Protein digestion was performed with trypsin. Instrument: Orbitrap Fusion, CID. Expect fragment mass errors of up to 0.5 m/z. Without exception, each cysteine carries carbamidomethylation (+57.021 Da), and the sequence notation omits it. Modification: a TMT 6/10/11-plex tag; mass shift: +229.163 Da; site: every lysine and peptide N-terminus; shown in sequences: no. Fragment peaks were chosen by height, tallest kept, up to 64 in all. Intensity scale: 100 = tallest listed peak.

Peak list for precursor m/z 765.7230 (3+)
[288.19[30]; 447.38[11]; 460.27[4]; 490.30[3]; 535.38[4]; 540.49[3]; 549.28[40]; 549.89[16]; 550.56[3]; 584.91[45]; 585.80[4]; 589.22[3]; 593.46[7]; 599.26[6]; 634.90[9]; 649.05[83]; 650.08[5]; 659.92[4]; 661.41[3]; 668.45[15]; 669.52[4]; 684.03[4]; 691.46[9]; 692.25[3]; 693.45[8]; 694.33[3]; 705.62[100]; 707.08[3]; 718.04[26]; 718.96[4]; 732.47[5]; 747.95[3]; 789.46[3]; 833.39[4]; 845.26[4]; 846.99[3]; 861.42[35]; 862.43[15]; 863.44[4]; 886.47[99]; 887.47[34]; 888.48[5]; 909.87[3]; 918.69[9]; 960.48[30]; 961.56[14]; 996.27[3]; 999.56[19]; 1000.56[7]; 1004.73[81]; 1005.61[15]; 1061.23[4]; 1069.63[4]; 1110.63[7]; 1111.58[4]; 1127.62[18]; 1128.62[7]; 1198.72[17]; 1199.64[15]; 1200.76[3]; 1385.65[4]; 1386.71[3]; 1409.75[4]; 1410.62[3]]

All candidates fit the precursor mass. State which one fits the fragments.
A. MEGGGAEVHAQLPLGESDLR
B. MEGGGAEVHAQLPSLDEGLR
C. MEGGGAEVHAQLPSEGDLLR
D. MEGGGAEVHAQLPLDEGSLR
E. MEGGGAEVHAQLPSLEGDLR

E
Number of matched b and y ions: 20 for A, 21 for B, 20 for C, 20 for D and 23 for E.

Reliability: 0.99
Labelled peaks: 288.19 (y2), 460.27 (y4), 589.22 (y5), 789.46 (y7), 886.47 (y8), 999.56 (y9), 1127.62 (y10), 1198.72 (y11), 668.45 (y12^2+), 718.04 (y13^2+), 490.30 (b2), 661.41 (b5), 732.47 (b6), 861.42 (b7), 960.48 (b8), 549.28 (b9^2+), 584.91 (b10^2+), 649.05 (b11^2+), 1409.75 (b12), 705.62 (b12^2+), 918.69 (b16^2+), 1004.73 (b18^2+), 1061.23 (b19^2+), 1110.63 (y10-17), 833.39 (a7), 862.43 (b7 isotope), 887.47 (y8 isotope), 961.56 (b8 isotope), 1000.56 (y9 isotope), 1111.58 (y10-17 isotope), 1128.62 (y10 isotope), 1199.64 (y11 isotope), 1410.62 (b12 isotope)